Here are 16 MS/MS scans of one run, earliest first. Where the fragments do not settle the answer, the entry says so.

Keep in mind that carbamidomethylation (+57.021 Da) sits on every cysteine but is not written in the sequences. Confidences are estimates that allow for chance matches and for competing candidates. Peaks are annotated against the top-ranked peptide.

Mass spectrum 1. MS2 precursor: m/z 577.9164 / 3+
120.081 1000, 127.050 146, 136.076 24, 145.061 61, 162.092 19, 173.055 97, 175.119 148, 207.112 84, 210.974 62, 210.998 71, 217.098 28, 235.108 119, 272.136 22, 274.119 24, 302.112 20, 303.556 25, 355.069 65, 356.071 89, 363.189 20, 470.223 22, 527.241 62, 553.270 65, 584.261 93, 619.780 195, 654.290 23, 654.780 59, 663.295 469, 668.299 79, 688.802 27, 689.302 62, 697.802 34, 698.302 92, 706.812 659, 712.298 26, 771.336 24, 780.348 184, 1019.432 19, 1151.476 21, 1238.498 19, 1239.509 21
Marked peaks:
120.081  imm(F)
136.076  imm(Y)
145.061  a2+
173.055  b2+
175.119  y1+
207.112  FS-CO internal
217.098  FS-H2O internal
235.108  FS internal
272.136  y2-NH3+
302.112  b3-H2O+
470.223  y7++
527.241  y8++
553.270  y4+
584.261  y9++
619.780  y10++
654.290  y11-H2O++
654.780  y11-NH3++
663.295  y11++
668.299  y5+
697.802  y12-H2O++
698.302  y12-NH3++
706.812  y12++
771.336  y13-H2O++
780.348  y13++
Likeliest peptide: GDFSSANNRDN[Deamidated]TYNR, probability 0.95

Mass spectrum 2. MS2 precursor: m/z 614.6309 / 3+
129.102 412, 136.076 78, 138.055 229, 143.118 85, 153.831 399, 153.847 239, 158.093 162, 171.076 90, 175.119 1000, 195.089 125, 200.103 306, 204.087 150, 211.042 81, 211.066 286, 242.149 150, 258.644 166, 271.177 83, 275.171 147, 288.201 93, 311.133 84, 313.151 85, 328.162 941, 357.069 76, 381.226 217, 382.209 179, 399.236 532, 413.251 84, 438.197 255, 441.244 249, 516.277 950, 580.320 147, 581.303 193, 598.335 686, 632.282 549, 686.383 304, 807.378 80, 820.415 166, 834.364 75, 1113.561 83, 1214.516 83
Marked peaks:
129.102  y1-H2O+
195.089  b2+
200.103  GAA internal
258.644  y6++
275.171  y3+
313.151  P[Oxidation]GAA internal
438.197  P[Oxidation]GPP[Oxidation]G internal
516.277  y6+
632.282  b7+
686.383  y8+
1113.561  y12+
Likeliest peptide: GHP[Oxidation]GPP[Oxidation]GPP[Oxidation]GEQGLP[Oxidation]GAAGK, probability 0.35

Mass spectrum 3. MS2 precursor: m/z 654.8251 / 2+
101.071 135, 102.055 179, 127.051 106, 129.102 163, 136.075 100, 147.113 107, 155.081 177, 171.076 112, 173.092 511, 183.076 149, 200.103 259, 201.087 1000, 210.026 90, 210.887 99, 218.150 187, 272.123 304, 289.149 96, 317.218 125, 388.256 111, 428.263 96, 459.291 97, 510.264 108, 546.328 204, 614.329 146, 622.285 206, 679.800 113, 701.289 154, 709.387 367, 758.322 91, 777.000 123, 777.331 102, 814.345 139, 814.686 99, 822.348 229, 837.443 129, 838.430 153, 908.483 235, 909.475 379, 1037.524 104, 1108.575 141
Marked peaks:
101.071  imm(Q)
102.055  imm(E)
129.102  y1-H2O+
136.075  imm(Y)
147.113  y1+
173.092  a2+
183.076  b2-H2O+
200.103  AQ internal
201.087  b2+
218.150  y2+
272.123  b3+
317.218  y3+
388.256  y4+
459.291  y5+
510.264  y10-H2O++
546.328  y6+
709.387  y7+
837.443  y8+
908.483  y9+
1037.524  y10+
Likeliest peptide: AEAQ[Deamidated]AQYSAAVAK, probability 0.55 / AEAQAQ[Deamidated]YSAAVAK, probability 0.45

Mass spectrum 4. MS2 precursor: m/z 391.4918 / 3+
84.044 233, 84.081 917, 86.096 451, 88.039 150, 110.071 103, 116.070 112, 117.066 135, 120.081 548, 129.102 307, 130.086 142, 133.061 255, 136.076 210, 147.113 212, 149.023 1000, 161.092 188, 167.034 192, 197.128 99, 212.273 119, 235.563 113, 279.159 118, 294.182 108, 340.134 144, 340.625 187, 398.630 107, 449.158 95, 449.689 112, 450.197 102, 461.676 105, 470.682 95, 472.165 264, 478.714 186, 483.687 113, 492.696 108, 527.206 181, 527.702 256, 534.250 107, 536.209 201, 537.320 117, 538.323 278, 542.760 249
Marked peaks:
84.081  imm(K-NH3)
120.081  imm(F)
129.102  y1-H2O+
130.086  y1-NH3+
136.076  imm(Y)
147.113  y1+
161.092  a2+
294.182  y2+
483.687  y8-H2O++
492.696  y8++
527.206  y9-H2O++
527.702  y9-NH3++
536.209  y9++
Likeliest peptide: TSTADYAMFK, carrying a calcium ion in place of two protons (+37.947 Da) at an undetermined site, probability 0.40

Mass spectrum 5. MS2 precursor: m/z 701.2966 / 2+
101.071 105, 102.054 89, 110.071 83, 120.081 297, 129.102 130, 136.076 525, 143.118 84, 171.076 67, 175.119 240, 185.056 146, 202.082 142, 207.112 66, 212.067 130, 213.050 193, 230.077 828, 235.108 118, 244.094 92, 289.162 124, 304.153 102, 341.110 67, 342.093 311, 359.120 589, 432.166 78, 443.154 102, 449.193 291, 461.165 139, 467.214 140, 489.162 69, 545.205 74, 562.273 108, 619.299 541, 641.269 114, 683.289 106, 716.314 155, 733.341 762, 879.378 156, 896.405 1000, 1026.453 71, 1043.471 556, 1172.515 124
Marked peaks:
102.054  imm(E)
120.081  imm(F)
136.076  imm(Y)
175.119  y1+
202.082  a2+
212.067  b2-H2O+
213.050  b2-NH3+
230.077  b2+
244.094  NE internal
289.162  y2+
341.110  b3-H2O+
342.093  b3-NH3+
359.120  b3+
432.166  y3-NH3+
449.193  y3+
489.162  b4-NH3+
562.273  y4+
619.299  y5+
716.314  y6-NH3+
733.341  y6+
879.378  y7-NH3+
896.405  y7+
1026.453  y8-NH3+
1043.471  y8+
1172.515  y9+
Likeliest peptide: DNEFYNGLCNR, probability 0.99

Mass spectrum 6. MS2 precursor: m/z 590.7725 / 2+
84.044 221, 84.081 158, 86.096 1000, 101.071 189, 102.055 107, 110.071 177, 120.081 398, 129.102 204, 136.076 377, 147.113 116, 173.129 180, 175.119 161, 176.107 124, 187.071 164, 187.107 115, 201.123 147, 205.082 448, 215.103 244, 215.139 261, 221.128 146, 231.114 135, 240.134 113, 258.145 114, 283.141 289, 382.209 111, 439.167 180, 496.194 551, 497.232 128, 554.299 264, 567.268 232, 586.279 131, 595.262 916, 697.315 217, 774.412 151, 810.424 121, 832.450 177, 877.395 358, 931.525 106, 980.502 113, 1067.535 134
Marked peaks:
84.044  imm(Q-NH3)
101.071  imm(Q)
110.071  imm(H)
187.071  y2-H2O+
205.082  y2+
283.141  PGQ internal
382.209  VPGQ internal
439.167  b3+
496.194  b4+
497.232  PGQVD internal
567.268  a5+
586.279  y6+
595.262  b5+
877.395  b8+
Likeliest peptide: DWHGVPGQVDA, probability 0.99

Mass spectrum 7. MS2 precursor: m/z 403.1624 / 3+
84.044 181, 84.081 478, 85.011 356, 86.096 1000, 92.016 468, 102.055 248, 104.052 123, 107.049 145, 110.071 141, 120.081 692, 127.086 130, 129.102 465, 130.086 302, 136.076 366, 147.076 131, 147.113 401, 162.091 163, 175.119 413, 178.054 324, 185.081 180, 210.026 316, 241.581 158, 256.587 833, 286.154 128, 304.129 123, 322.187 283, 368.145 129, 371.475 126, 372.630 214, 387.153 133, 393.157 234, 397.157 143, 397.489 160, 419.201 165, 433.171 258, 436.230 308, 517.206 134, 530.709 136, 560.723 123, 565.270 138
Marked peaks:
84.044  imm(E-H2O)
86.096  imm(L/I)
102.055  imm(E)
104.052  imm(M)
120.081  imm(F)
147.076  a2+
175.119  y1+
322.187  y2+
397.157  p-H2O+++
397.489  p-NH3+++
419.201  y3-NH3+
436.230  y3+
517.206  y8++
560.723  y9++
565.270  y4+
Likeliest peptide: SSALDMENFR plus a calcium ion in place of two protons (+37.947 Da), site not determined, probability 0.90

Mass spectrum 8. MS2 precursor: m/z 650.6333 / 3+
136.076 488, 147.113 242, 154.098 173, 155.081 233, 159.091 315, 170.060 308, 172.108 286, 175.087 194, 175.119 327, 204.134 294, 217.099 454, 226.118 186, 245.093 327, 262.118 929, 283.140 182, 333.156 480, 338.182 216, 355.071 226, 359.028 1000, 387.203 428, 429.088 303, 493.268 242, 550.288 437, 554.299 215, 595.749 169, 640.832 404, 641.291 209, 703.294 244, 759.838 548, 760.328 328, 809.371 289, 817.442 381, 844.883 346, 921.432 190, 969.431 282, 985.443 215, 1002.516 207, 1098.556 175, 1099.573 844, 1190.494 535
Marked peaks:
136.076  imm(Y)
147.113  y1+
204.134  y2+
245.093  b2-NH3+
262.118  b2+
283.140  PQG internal
333.156  b3+
595.749  y11++
703.294  y13++
759.838  y14++
809.371  y15++
844.883  y16++
1190.494  y11+
Likeliest peptide: FNAVLTNPQGDYDTSTGK plus a sodium ion in place of a proton (+21.982 Da), site not determined, probability 0.40

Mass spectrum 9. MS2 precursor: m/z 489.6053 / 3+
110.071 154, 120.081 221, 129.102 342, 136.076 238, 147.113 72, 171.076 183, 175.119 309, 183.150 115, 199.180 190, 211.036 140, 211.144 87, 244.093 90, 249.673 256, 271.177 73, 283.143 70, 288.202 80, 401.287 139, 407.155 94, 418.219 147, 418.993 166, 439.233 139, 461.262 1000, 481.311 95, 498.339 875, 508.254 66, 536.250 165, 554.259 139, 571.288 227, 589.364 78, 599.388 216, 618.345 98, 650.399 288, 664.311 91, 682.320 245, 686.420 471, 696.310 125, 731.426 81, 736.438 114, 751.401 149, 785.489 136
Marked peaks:
120.081  imm(F)
136.076  imm(Y)
175.119  y1+
183.150  PL-CO internal
211.144  PL internal
244.093  N[Deamidated]Q internal
249.673  y4++
271.177  y2-NH3+
288.202  y2+
401.287  y3+
407.155  YN[Deamidated]Q internal
439.233  b3+
481.311  y4-NH3+
498.339  y4+
536.250  b4-H2O+
554.259  b4+
599.388  y5+
664.311  b5-H2O+
682.320  b5+
686.420  y6+
785.489  y7+
Likeliest peptide: KFYN[Deamidated]QVSTPLLR, probability 0.95

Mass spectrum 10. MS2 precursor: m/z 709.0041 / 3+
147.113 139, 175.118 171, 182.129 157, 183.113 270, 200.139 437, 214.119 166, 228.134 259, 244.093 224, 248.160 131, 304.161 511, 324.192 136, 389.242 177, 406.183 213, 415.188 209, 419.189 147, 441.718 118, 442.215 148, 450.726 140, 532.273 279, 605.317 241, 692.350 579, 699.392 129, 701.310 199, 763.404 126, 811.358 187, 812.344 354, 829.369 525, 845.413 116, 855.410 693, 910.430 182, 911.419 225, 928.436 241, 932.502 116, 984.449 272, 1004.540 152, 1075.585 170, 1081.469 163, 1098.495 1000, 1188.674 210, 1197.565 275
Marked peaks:
147.113  y1+
200.139  a2+
214.119  VN internal
228.134  b2+
244.093  NE internal
389.242  y3+
406.183  b7-H2O++
415.188  b7++
605.317  y5+
692.350  y6+
811.358  b7-H2O+
812.344  b7-NH3+
829.369  b7+
855.410  y7+
910.430  b8-H2O+
911.419  b8-NH3+
928.436  b8+
984.449  y8+
1081.469  y9-NH3+
1098.495  y9+
1197.565  y10+
Likeliest peptide: QVKDNEN[Deamidated]VVNEYSSELEK, probability 0.55 / QVKDN[Deamidated]ENVVNEYSSELEK, probability 0.40

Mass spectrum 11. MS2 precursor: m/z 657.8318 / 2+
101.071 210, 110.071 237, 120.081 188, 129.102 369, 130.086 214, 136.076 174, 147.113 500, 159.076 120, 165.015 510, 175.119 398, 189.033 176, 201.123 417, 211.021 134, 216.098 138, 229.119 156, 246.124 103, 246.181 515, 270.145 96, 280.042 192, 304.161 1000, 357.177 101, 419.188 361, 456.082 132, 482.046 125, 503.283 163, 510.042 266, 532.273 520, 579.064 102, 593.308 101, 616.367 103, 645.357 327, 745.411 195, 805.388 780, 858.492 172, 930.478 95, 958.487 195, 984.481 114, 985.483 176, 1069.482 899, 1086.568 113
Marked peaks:
101.071  imm(Q)
120.081  imm(F)
129.102  y1-H2O+
130.086  y1-NH3+
147.113  y1+
201.123  a2+
229.119  b2+
246.181  y2+
357.177  b3+
958.487  y8+
1069.482  b9+
Likeliest peptide: DLQFVEVTDVK with a sodium ion in place of a proton (+21.982 Da); the site is not settled, probability 0.40

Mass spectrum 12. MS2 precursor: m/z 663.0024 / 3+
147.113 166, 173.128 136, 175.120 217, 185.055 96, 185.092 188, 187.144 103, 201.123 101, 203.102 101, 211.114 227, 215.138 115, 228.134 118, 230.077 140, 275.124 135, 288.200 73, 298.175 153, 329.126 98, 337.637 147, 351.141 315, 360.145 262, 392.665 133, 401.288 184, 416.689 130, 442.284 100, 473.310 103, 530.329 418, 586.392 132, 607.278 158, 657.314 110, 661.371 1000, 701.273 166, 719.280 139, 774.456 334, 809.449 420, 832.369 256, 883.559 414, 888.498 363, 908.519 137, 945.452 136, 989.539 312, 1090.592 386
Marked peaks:
173.128  SL-CO internal
175.120  y1+
185.092  TT-H2O internal
187.144  LT-CO internal
201.123  SL internal
203.102  TT internal
215.138  LT internal
228.134  NI internal
230.077  b2+
288.200  y2+
392.665  b7++
401.288  y3+
530.329  y4+
607.278  b11++
661.371  y5+
774.456  y6+
888.498  y7+
989.539  y8+
1090.592  y9+
Likeliest peptide: NN[Deamidated]KDSHSLTTNIMEILR, probability 0.60 / N[Deamidated]NKDSHSLTTNIMEILR, probability 0.40

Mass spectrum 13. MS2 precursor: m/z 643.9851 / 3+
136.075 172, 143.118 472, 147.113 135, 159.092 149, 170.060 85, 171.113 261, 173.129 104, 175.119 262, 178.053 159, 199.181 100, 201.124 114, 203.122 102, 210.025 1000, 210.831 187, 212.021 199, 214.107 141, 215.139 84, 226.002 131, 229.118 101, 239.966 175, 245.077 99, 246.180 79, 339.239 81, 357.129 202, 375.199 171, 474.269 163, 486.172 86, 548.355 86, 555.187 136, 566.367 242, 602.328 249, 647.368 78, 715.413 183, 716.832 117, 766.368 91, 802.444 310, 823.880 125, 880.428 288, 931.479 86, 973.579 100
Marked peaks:
143.118  a2+
147.113  y1+
171.113  b2+
201.124  y4-NH3++
246.180  y2+
647.368  y7+
716.832  y14++
766.368  y15++
823.880  y16++
880.428  y17++
Likeliest peptide: AVLDVFEEGTEASAATAVK with a sodium ion in place of a proton (+21.982 Da); the site is not settled, probability 0.40

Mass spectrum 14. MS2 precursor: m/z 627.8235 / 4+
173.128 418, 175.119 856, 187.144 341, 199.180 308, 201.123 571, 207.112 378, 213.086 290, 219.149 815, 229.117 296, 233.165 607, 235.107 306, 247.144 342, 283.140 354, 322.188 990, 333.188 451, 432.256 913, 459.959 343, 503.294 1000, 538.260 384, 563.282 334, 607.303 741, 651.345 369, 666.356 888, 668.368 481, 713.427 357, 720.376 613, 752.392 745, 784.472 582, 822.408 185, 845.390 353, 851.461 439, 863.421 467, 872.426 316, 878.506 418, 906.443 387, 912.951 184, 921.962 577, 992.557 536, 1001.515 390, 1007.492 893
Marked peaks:
175.119  y1+
333.188  y3+
432.256  y4+
503.294  y5+
666.356  y6+
863.421  b17-H2O++
872.426  b17++
912.951  b18-H2O++
921.962  b18++
Likeliest peptide: STATISGLKPGVDYTITVYAVTGR with a potassium ion in place of a proton (+37.956 Da); the site is not settled, probability 0.40

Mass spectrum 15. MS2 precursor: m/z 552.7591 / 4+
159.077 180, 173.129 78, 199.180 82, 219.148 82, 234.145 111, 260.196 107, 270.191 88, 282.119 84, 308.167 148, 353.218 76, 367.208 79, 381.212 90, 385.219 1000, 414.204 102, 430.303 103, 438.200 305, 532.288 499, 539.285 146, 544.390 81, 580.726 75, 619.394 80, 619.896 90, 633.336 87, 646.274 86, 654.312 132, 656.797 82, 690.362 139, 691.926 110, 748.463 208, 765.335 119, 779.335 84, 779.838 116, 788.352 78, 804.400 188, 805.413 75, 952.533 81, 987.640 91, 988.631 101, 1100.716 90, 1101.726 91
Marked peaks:
159.077  TG internal
234.145  y2+
270.191  b2+
308.167  b5-H2O++
367.208  b3-H2O+
381.212  y3+
385.219  b3+
532.288  b4+
539.285  y5+
580.726  y10-H2O++
633.336  b5+
646.274  y11++
654.312  y6+
656.797  b11++
690.362  b6+
765.335  y7-H2O+
779.335  y14-H2O++
779.838  y14-NH3++
788.352  y14++
804.400  b7+
Likeliest peptide: RLDFTGNLIEDIEDGTFSK plus a calcium ion in place of two protons (+37.947 Da), site not determined, probability 0.90

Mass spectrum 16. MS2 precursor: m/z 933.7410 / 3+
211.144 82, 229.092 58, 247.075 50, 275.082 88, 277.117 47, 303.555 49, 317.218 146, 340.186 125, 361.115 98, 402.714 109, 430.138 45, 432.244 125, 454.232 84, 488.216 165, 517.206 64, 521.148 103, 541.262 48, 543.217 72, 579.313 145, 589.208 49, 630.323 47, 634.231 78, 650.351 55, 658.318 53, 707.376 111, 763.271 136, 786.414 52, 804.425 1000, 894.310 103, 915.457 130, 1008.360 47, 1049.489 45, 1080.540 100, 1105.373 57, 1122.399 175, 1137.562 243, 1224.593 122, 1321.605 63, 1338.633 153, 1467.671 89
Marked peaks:
211.144  PL internal
229.092  GGN internal
247.075  b2+
275.082  NC internal
277.117  FE internal
317.218  y3+
340.186  PLE internal
361.115  b3+
402.714  y8++
432.244  y4+
454.232  NPLE internal
488.216  PGAFD internal
517.206  NCIE internal
521.148  b4+
541.262  PLENS internal
579.313  y5+
634.231  b5+
650.351  y6+
707.376  y7+
763.271  b6+
786.414  y8-H2O+
804.425  y8+
894.310  b7+
915.457  y9-H2O+
1008.360  b9+
1080.540  y10+
1105.373  b10-NH3+
1122.399  b10+
1137.562  y11+
1224.593  y12+
1321.605  y13-NH3+
1338.633  y13+
1467.671  y14+
Likeliest peptide: N[Deamidated]MNCIEMGGNPLENSGFEPGAFDGLK, probability 0.90 / NMN[Deamidated]CIEMGGNPLENSGFEPGAFDGLK, probability 0.05

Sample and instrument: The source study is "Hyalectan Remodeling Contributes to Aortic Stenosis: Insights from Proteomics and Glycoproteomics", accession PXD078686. Species sampled: Homo sapiens. Experimental condition: material: aortic valve leaflet; extract: 4 M guanidine hydrochloride extract (core matrisome), deglycosylated. The protease here was trypsin. Fragment spectra were generated by HCD and measured on Q Exactive HF.